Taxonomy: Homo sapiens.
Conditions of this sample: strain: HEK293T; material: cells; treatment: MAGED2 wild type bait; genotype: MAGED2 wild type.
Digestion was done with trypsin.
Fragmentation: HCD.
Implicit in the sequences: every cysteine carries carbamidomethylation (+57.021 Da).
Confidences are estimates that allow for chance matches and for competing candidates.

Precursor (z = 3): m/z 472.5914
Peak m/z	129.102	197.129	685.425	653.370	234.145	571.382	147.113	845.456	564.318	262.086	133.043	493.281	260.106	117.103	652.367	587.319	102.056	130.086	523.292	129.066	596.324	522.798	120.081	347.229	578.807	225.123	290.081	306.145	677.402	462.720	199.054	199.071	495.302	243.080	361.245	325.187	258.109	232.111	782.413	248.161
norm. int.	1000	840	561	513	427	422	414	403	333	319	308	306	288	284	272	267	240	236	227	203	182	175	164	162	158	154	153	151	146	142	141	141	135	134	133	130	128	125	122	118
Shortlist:
#1 (-17.03)-QIEQEKLASMKK | probable, 90%
Formula: C61H106N16O20S; Error: +2.4 ppm; Backbone bonds with an ion: 5 of 11; Protein: Serine/arginine repetitive matrix protein 1 (SRRM1, Q8IYB3); Protein positions: 135-146; Organism: Homo sapiens
Identified fragments: 129.102: y1-H2O, 197.129: a2, 147.113: y1, 564.318: y5, 493.281: y4, 587.319: y10-H2O++, 102.056: imm(E), 130.086: y1-NH3, 523.292: y9-NH3++, 596.324: y10++, 522.798: y9-H2O++, 225.123: b2, 677.402: y6